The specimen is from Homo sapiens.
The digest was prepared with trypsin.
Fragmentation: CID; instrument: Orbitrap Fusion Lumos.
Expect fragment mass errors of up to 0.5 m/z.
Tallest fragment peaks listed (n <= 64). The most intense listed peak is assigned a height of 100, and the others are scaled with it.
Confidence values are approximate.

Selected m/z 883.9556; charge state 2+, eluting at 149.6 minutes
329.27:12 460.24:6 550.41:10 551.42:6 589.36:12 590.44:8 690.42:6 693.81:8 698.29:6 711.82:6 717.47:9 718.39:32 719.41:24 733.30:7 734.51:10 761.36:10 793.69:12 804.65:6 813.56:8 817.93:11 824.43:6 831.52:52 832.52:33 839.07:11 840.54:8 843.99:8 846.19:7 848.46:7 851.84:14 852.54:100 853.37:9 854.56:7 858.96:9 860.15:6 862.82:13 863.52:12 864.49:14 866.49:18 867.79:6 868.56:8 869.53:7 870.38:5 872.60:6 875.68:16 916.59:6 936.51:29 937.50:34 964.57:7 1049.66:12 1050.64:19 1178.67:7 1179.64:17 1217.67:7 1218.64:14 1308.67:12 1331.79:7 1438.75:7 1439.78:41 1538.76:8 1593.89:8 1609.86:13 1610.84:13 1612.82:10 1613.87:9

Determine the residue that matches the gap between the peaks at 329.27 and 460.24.
A residue mass of 131.04, that of methionine (M), matches the observed gap of 130.97.

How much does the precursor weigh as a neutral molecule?
Mass (neutral) 1765.897 Da, computed as (m/z − 1.00728) × 2.

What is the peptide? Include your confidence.
#1 (+229.16)-VMEEIPC(+57.02)EIYVR [99%]

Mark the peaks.
b1 329.27
b2 460.24
y4 550.41
b3 589.36
a4 690.42
b4 718.39
b5-H2O 813.56
b5 831.52
b5 isotope 832.52
y7 936.51
y8 1049.66
y9 1178.67
b8 1217.67
y11 1438.75